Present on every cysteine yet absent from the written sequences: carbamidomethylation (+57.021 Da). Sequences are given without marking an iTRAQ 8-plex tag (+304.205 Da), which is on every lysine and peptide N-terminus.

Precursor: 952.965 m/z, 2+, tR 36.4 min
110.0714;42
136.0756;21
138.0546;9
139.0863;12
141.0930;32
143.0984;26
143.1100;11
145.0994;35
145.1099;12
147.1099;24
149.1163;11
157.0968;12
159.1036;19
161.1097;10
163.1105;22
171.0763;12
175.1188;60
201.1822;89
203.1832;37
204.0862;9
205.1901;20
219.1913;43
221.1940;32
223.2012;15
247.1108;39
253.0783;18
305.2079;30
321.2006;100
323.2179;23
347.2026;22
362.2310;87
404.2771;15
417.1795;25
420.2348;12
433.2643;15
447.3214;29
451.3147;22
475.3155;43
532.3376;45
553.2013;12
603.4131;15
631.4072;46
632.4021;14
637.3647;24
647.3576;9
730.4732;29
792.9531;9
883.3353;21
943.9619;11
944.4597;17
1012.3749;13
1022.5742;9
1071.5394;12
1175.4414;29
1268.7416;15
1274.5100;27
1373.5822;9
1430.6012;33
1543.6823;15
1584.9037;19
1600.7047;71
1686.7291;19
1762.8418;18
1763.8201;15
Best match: GLGVVYECCSEATR (99%)
Molecular formula: C72[13C]7H129N22[15N]O27S2; Monoisotopic mass: 1903.9075 Da; Share of listed intensity explained: 35%; Bond coverage: 9 of 13; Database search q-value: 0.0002; From protein: Proteasome-associated protein ECM29 like protein (C7M84_019331, A0A423SF07); Species: Penaeus vannamei; Order not shown by the fragments: C8-E11, A12-T13
Interpreted peaks:
Imm-Y	136.0756
y1	175.1188
y3	347.2026
b1	362.2310
a2	447.3214
b2	475.3155
b3	532.3376
a4	603.4131
b4	631.4072
b5	730.4732
y7	883.3353
precursor-H2O^2+	943.9619
precursor-H2O^2+ iso1	944.4597
y8	1012.3749
b7	1022.5742
y9	1175.4414
y10	1274.5100
y11	1373.5822
y12	1430.6012
y13	1543.6823

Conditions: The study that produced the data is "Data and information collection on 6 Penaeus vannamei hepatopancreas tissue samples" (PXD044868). The sample is from Penaeus vannamei. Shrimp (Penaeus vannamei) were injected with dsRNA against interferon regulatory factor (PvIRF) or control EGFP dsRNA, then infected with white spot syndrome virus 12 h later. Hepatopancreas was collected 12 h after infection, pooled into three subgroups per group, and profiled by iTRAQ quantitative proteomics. The peptides come from proteins digested with trypsin. MS/MS acquired on Q Exactive HF.